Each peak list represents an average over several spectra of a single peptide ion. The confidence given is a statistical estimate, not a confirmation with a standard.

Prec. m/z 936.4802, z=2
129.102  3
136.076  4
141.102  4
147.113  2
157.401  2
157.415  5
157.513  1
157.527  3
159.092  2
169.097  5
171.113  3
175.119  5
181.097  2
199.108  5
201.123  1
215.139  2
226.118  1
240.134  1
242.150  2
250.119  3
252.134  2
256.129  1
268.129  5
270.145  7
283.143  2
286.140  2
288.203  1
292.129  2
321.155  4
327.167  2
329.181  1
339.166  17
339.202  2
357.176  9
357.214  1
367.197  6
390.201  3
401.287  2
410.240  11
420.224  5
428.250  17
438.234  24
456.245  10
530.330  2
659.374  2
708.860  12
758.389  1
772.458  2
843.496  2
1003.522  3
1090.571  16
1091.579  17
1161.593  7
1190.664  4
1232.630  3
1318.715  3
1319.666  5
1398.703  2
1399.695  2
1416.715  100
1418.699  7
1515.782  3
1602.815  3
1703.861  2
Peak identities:
175.119	y1 +R
288.203	y2 +L
401.287	y3 +I
530.330	y4 +E
659.374	y5 +E
772.458	y6 +L
843.496	y7 +A
1003.522	y8 +C(cam)
1161.593	y10 +AS
1232.630	y11 +A
1319.666	y12 +S
1416.715	y13 +P
708.860	y13(2+)
1515.782	y14 +V
758.389	y14(2+)
1602.815	y15 +S
1703.861	y16 +T
169.097	b2 +AP
270.145	b3 +T
357.176	b4 +S
456.245	b5 +V
1398.703	y13-H2O
1399.695	y13-NH3
252.134	b3-H2O
339.166	b4-H2O
438.234	b5-H2O
141.102	a2
242.150	a3
329.181	a4
428.250	a5
171.113	internal PT-CO
181.097	internal PT-H2O
199.108	internal PT
256.129	internal PSA
268.129	internal PTS-H2O
286.140	internal PTS
327.167	internal PSAA
Candidate sequences: {"APTSVPSAASC(cam)ALEEILR": "99%"}
Cleavages seen: 15 of 17

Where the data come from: Taxon: Escherichia coli. Fragmentation: HCD.